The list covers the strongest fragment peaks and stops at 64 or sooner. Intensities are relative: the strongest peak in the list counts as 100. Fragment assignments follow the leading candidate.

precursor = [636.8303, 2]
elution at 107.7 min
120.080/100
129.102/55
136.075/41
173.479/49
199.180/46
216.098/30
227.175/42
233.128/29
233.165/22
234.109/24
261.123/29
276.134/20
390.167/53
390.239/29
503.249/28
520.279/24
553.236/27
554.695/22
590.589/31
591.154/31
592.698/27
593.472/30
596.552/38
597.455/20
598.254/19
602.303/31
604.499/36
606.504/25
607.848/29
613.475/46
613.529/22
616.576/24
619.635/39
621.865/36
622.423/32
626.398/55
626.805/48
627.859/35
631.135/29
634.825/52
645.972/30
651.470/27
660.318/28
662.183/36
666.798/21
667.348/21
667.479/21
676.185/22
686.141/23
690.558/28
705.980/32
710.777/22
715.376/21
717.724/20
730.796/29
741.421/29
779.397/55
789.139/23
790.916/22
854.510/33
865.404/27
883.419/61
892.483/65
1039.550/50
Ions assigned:
  120.080 F immonium
  136.075 Y immonium
  199.180 a2
  216.098 y2-H2O
  227.175 b2
  234.109 y2
  390.167 int(PYE)
  390.239 b3
  503.249 int(PYEL)
  779.397 b6
  865.404 y7-H2O
  883.419 y7
  892.483 b7
  1039.550 b8
Possible peptides:
1. ILYPYELFQS (prob. 98%)
PTMs: none; Formula: C63H89N11O17; Monoisotopic mass: 1271.6438 Da; Mass error: +1.8 ppm; Share of listed intensity explained: 30%; From protein: Lysine-specific demethylase 5A (KDM5A, P29375); Location: 165-174

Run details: The specimen is from Homo sapiens. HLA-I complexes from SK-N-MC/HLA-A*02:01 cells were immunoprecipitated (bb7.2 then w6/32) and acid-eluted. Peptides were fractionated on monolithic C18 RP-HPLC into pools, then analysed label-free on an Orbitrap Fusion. Conditions of this sample: run type: fraction series; strain: SK-N-MC expressing HLA-A*02:01; material: cells; health: Ewing sarcoma; treatment: untreated; extract: HLA class I peptides (bb7.2 immunoprecipitation); fraction: 9. Was there a digestion step? No, the peptides were measured without protease treatment. Acquisition instrument: Orbitrap Fusion.